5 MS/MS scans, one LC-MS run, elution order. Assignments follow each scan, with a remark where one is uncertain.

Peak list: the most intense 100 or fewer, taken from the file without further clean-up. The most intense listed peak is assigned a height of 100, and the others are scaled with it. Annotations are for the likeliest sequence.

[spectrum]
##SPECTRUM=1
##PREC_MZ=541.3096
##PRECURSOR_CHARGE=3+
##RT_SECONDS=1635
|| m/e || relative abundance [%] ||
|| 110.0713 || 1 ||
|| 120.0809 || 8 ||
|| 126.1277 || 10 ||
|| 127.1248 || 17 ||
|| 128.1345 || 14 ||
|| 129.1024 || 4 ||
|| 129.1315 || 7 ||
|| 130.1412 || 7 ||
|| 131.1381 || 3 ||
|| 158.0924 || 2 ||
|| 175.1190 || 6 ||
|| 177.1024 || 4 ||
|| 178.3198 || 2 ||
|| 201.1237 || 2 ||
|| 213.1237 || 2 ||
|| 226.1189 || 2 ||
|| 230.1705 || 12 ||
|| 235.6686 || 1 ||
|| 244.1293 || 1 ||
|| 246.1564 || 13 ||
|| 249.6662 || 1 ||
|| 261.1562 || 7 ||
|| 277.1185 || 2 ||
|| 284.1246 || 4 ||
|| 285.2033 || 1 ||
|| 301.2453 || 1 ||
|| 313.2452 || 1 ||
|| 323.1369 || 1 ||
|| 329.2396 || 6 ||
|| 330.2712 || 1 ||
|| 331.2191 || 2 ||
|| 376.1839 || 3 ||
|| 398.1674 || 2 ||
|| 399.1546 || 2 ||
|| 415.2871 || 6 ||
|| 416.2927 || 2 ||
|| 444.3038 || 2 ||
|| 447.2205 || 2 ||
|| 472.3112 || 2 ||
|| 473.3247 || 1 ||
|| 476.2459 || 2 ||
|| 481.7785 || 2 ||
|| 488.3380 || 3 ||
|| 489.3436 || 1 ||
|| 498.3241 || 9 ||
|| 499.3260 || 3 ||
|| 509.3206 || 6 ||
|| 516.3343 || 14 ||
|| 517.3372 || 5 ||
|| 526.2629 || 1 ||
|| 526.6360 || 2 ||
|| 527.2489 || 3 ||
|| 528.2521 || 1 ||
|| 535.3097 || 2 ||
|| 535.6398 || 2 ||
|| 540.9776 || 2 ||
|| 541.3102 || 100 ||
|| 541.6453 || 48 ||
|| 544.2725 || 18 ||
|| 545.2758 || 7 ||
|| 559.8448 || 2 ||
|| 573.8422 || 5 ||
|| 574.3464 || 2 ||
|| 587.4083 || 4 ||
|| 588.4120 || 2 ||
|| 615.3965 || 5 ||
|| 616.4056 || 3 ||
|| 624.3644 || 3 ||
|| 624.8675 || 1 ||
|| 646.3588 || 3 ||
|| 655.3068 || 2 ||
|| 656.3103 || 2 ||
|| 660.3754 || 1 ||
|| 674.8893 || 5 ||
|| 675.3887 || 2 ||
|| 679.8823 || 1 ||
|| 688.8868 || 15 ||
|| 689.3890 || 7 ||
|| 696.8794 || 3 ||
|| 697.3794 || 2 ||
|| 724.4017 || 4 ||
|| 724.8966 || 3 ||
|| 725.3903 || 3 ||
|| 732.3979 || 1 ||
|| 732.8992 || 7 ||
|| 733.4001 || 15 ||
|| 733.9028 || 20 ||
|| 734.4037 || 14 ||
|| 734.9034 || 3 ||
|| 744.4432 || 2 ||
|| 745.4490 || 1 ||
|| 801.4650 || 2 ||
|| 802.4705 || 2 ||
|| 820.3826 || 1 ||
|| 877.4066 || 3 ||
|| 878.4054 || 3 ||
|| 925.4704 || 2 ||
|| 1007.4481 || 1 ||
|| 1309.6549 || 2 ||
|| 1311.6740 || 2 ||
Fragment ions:
175.1190	y(1) +R
246.1564	y(2) +A
476.2459	y(4) +TE
481.7785	y(6)^2 +K[TMT6plex]E
646.3588	y(9)^2 +LSE
331.2191	b(1) +[TMT6plex]-T
444.3038	b(2) +L
660.3754	b(4) +SE
509.3206	b(5)^2 +K[TMT6plex]
573.8422	b(6)^2 +E
624.3644	b(7)^2 +T
688.8868	b(8)^2 +E
724.4017	b(9)^2 +A
158.0924	y(1)-NH3
679.8823	b(8)-H2O^2
535.3097	parent-H2O^3
541.3102	parent^3
230.1705	whole tag
126.1277	reporter
127.1248	reporter
128.1345	reporter
129.1315	reporter
130.1412	reporter
131.1381	reporter
535.6398	parent-H2O^3 isotope
541.6453	parent^3 isotope
574.3464	b(6)^2 isotope
624.8675	b(7)^2 isotope
689.3890	b(8)^2 isotope
Putative peptide: [TMT6plex]-TLSEK[TMT6plex]ETEAR 0.99

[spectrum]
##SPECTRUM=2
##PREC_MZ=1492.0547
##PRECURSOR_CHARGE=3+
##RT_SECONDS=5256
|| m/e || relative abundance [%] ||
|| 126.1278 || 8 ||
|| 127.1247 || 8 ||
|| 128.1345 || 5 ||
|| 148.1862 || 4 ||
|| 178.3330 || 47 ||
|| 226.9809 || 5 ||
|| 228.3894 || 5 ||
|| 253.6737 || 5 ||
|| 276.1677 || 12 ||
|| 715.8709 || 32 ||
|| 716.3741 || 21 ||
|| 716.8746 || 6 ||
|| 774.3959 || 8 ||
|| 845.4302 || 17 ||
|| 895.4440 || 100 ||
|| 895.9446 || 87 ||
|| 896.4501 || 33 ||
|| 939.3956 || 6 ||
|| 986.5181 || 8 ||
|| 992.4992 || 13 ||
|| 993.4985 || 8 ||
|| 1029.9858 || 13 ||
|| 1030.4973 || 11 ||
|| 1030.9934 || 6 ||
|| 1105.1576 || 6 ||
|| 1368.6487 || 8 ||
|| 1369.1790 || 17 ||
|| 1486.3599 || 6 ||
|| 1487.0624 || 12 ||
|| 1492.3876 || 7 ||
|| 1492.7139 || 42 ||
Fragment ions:
276.1677	y(2) +TR
986.5181	y(9)
715.8709	y(13)^2
895.4440	y(16)^2 +PFD
1029.9858	y(19)^2 +PGD
774.3959	b(6)
845.4302	b(7) +A
992.4992	b(8) +F
1486.3599	parent-NH3^3
126.1278	reporter
127.1247	reporter
128.1345	reporter
716.3741	y(13)^2 isotope
716.8746	y(13)^2 2nd isotope
895.9446	y(16)^2 isotope
896.4501	y(16)^2 2nd isotope
993.4985	b(8) isotope
Putative peptide: [TMT6plex]-SNTGGQAFPQC[Carbamidomethyl]VFDHWQILPGDPFDNSSRPSQVVAETR 0.60

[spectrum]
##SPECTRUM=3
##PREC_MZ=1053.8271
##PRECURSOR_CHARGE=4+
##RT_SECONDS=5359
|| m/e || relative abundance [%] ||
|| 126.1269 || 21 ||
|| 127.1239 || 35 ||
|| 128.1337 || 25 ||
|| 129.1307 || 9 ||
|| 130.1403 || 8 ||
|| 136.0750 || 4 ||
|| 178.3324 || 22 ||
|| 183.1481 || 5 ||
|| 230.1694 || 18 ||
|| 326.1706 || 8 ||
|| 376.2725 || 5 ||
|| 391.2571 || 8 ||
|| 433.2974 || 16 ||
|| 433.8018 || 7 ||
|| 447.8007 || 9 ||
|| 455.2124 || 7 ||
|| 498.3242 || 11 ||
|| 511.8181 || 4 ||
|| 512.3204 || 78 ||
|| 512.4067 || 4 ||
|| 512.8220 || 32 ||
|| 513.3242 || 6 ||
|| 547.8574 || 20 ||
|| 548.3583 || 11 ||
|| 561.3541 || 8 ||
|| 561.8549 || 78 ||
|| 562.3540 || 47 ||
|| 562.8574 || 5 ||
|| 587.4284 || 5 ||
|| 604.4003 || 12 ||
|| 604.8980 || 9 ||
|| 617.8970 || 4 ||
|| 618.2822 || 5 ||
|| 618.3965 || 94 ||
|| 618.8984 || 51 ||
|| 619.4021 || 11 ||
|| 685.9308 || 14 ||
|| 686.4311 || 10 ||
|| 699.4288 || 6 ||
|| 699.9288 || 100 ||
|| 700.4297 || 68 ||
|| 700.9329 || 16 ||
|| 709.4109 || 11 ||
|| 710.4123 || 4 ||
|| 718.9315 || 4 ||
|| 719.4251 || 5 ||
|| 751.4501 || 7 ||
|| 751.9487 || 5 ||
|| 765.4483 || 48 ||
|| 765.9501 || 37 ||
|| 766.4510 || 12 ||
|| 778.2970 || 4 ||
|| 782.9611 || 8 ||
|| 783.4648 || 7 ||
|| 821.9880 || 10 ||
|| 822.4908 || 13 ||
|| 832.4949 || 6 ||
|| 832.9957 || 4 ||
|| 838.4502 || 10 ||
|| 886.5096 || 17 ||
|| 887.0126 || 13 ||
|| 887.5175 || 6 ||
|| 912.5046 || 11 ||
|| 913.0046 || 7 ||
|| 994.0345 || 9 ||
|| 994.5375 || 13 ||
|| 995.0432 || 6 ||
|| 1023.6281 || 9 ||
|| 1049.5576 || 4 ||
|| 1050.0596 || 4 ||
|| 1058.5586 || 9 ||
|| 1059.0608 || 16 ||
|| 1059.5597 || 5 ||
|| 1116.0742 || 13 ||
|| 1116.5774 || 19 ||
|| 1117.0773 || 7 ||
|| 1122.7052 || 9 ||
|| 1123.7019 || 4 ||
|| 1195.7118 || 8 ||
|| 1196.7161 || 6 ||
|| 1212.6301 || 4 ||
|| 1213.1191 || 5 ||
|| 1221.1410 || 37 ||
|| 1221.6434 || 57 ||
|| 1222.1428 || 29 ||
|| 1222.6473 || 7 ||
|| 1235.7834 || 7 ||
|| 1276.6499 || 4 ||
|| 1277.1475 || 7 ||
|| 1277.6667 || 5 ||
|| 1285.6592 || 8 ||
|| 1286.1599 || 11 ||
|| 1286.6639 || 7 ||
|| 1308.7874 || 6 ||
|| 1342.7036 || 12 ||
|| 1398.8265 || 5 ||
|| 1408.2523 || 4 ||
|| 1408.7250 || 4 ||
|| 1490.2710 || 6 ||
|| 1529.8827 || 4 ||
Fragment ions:
376.2725	y(1) +K[TMT6plex]
433.2974	y(2) +G
709.4109	y(4) +FE
838.4502	y(5) +E
1195.7118	y(6) +K[TMT6plex]
1308.7874	y(7) +L
718.9315	y(8)^2 +Q
782.9611	y(9)^2 +Q
832.4949	y(10)^2 +V
912.5046	y(11)^2 +C[Carbamidomethyl]
994.0345	y(12)^2 +Y
1058.5586	y(13)^2 +E
1116.0742	y(14)^2 +D
1221.1410	y(16)^2 +PI
1285.6592	y(17)^2 +E
587.4284	b(1) +[TMT6plex]-K[TMT6plex]
391.2571	b(3)^2 +HG
447.8007	b(4)^2 +L
1023.6281	b(5) +E
512.3204	b(5)^2
1122.7052	b(6) +V
561.8549	b(6)^2
1235.7834	b(7) +I
618.3965	b(7)^2
699.9288	b(8)^2 +Y
1529.8827	b(9) +M
765.4483	b(9)^2
821.9880	b(10)^2 +I
886.5096	b(11)^2 +E
1276.6499	y(17)-H2O^2
1277.1475	y(17)-NH3^2
1049.5576	parent-NH3^4
326.1706	int PID
455.2124	int EPID
136.0750	Y immonium
230.1694	whole tag
126.1269	reporter
127.1239	reporter
128.1337	reporter
129.1307	reporter
130.1403	reporter
512.8220	b(5)^2 isotope
513.3242	b(5)^2 2nd isotope
562.3540	b(6)^2 isotope
562.8574	b(6)^2 2nd isotope
618.8984	b(7)^2 isotope
619.4021	b(7)^2 2nd isotope
700.4297	b(8)^2 isotope
700.9329	b(8)^2 2nd isotope
710.4123	y(4) isotope
765.9501	b(9)^2 isotope
766.4510	b(9)^2 2nd isotope
783.4648	y(9)^2 isotope
822.4908	b(10)^2 isotope
832.9957	y(10)^2 isotope
887.0126	b(11)^2 isotope
887.5175	b(11)^2 2nd isotope
913.0046	y(11)^2 isotope
994.5375	y(12)^2 isotope
995.0432	y(12)^2 2nd isotope
1059.0608	y(13)^2 isotope
1059.5597	y(13)^2 2nd isotope
1116.5774	y(14)^2 isotope
1117.0773	y(14)^2 2nd isotope
1123.7019	b(6) isotope
1196.7161	y(6) isotope
1221.6434	y(16)^2 isotope
1222.1428	y(16)^2 2nd isotope
1222.6473	y(16)^2 3rd isotope
1286.1599	y(17)^2 isotope
1286.6639	y(17)^2 2nd isotope
Putative peptide: [TMT6plex]-K[TMT6plex]HGLEVIYMIEPIDEYC[Carbamidomethyl]VQQLK[TMT6plex]EFEGK[TMT6plex] 0.99

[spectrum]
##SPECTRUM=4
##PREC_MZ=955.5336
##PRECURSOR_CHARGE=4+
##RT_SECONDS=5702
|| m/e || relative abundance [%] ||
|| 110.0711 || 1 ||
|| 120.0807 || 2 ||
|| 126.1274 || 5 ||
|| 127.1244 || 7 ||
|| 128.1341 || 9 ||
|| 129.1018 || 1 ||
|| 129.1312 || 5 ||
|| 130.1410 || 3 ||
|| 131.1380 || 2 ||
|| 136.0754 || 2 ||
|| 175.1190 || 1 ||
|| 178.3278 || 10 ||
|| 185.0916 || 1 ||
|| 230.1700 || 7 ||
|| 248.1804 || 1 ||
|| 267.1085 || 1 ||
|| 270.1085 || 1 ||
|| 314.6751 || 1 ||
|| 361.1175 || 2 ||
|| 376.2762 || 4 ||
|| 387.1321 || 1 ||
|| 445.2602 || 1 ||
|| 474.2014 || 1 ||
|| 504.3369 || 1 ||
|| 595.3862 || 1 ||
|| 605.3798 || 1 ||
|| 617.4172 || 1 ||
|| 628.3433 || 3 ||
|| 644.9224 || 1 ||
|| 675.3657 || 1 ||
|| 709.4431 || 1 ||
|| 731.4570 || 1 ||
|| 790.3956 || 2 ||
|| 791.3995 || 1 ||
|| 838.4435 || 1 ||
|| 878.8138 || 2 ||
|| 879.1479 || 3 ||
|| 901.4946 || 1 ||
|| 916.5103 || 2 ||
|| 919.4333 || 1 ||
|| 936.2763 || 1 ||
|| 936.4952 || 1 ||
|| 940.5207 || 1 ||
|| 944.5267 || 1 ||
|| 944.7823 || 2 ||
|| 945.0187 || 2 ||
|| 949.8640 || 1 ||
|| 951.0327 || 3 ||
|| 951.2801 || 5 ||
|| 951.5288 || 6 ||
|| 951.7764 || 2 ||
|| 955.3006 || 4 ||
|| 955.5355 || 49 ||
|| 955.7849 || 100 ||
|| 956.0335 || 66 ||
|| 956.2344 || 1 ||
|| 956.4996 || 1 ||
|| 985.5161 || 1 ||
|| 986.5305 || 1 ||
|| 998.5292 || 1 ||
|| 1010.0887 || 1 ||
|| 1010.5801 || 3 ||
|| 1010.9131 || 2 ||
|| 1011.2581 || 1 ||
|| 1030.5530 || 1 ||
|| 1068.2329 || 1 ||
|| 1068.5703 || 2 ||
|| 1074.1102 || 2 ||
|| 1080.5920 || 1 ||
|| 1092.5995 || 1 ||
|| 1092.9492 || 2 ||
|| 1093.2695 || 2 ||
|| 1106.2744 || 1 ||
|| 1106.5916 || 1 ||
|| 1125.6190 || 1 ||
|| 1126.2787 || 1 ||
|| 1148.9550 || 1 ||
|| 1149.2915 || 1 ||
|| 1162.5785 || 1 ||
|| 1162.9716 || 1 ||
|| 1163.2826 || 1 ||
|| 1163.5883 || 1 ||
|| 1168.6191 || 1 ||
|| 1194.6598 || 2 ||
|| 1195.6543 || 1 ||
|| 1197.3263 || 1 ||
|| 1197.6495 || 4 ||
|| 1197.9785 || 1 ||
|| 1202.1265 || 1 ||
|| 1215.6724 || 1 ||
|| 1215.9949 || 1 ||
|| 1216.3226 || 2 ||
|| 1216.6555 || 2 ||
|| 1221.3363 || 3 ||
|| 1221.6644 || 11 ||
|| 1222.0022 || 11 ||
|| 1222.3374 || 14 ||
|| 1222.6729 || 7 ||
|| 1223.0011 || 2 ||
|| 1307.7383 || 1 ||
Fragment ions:
376.2762	y(1) +K[TMT6plex]
504.3369	y(2) +Q
617.4172	y(3) +L
731.4570	y(4) +N
595.3862	y(6)^2 +TK[TMT6plex]
644.9224	y(7)^2 +V
709.4431	y(8)^2 +E
1074.1102	y(15)^2
1010.5801	y(23)^3
1092.5995	y(25)^3 +MD
1125.6190	y(26)^3 +V
445.2602	b(2) +[TMT6plex]-SQ
675.3657	b(4) +VM
790.3956	b(5) +D
919.4333	b(6) +E
1162.5785	b(9) +ATA
1068.2329	b(25)^3
951.0327	parent-H2O^4
951.2801	parent-NH3^4
955.5355	parent^4
474.2014	int QVMD
230.1700	whole tag
126.1274	reporter
127.1244	reporter
128.1341	reporter
129.1312	reporter
130.1410	reporter
131.1380	reporter
791.3995	b(5) isotope
951.5288	parent-NH3^4 isotope
951.7764	parent-NH3^4 2nd isotope
955.7849	parent^4 isotope
956.0335	parent^4 2nd isotope
1010.9131	y(23)^3 isotope
1068.5703	b(25)^3 isotope
1163.5883	b(9) isotope
Putative peptide: [TMT6plex]-SQVMDEATALQLREGLTSIEEVTK[TMT6plex]NLQK[TMT6plex] 0.99

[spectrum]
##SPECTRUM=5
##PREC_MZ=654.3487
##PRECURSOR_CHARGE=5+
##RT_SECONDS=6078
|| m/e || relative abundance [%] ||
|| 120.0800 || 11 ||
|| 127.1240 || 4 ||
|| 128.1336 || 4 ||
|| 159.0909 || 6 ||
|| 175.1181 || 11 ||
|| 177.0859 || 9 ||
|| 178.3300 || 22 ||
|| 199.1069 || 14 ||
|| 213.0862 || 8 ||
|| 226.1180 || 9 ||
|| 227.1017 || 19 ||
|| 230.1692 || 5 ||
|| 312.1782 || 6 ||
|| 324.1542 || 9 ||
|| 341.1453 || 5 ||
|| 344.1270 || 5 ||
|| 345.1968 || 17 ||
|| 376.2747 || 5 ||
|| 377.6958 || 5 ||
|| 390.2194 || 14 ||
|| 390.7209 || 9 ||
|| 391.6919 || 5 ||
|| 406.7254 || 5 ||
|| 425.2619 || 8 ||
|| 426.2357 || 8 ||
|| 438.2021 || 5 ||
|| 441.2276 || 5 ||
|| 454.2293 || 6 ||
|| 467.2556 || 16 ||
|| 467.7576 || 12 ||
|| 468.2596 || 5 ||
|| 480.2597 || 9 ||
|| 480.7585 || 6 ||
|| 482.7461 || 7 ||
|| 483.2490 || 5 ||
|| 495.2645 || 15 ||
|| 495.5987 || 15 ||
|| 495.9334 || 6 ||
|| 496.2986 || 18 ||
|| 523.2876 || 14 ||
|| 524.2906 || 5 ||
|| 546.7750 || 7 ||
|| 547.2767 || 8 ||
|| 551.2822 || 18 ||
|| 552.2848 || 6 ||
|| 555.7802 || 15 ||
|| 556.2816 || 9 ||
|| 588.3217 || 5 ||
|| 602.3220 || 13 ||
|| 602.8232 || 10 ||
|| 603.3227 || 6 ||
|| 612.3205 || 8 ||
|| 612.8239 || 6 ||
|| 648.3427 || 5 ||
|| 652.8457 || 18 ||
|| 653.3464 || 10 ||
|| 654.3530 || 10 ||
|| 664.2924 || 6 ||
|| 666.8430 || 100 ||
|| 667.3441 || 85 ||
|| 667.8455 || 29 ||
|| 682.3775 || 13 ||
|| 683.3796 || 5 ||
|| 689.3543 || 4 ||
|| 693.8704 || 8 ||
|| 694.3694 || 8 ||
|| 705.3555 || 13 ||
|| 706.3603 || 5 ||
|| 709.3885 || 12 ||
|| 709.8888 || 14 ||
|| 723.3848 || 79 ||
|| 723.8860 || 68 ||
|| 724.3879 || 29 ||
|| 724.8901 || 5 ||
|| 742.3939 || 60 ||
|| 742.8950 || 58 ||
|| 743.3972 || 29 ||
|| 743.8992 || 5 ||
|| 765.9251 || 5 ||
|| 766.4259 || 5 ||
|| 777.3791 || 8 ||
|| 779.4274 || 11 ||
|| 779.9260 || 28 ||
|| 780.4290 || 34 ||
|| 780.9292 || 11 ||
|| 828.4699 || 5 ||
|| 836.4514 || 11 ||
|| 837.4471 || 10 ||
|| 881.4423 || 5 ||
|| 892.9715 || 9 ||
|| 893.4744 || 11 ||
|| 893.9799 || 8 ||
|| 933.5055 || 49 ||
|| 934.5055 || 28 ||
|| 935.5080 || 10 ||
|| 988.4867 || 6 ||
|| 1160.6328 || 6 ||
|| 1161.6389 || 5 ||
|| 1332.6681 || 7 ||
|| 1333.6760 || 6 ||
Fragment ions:
175.1181	y(1) +R
312.1782	y(2) +H
425.2619	y(3) +L
496.2986	y(4) +A
682.3775	y(5) +W
779.4274	y(6) +P
390.2194	y(6)^2
836.4514	y(7) +G
933.5055	y(8) +P
467.2556	y(8)^2
1160.6328	y(11) +GGL
693.8704	y(13)^2 +PE
742.3939	y(14)^2 +P
495.2645	y(14)^3
345.1968	b(1) +[TMT6plex]-D
406.7254	b(5)^2
480.2597	b(6)^2 +F
602.3220	b(8)^2 +PF
1332.6681	b(9) +E
666.8430	b(9)^2
723.3848	b(10)^2 +L
779.9260	b(11)^2 +I
892.9715	b(13)^2 +PE
654.3530	parent^5
199.1069	int PE-CO
227.1017	int PE
324.1542	int PEP
341.1453	int PEGG
454.2293	int PEGGL
468.2596	int PVRD
551.2822	int PPEGGL
120.0800	F immonium
159.0909	W immonium
230.1692	whole tag
127.1240	reporter
128.1336	reporter
390.7209	y(6)^2 isotope
467.7576	y(8)^2 isotope
480.7585	b(6)^2 isotope
495.5987	y(14)^3 isotope
495.9334	y(14)^3 2nd isotope
552.2848	int PPEGGL isotope
602.8232	b(8)^2 isotope
603.3227	b(8)^2 2nd isotope
667.3441	b(9)^2 isotope
667.8455	b(9)^2 2nd isotope
683.3796	y(5) isotope
694.3694	y(13)^2 isotope
723.8860	b(10)^2 isotope
724.3879	b(10)^2 2nd isotope
724.8901	b(10)^2 3rd isotope
742.8950	y(14)^2 isotope
743.3972	y(14)^2 2nd isotope
743.8992	y(14)^2 3rd isotope
780.4290	b(11)^2 isotope
780.9292	b(11)^2 2nd isotope
837.4471	y(7) isotope
893.4744	b(13)^2 isotope
893.9799	b(13)^2 2nd isotope
934.5055	y(8) isotope
935.5080	y(8) 2nd isotope
1161.6389	y(11) isotope
1333.6760	b(9) isotope
Putative peptide: [TMT6plex]-DPVRDFPFELIPEPPEGGLPGPWALHR 0.99

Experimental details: In terms of species, the sample is from Homo sapiens. Sample conditions: material: cultured cells. Enzymatic digestion was performed using trypsin. Precursors were fragmented using HCD; instrument: Orbitrap Fusion Lumos.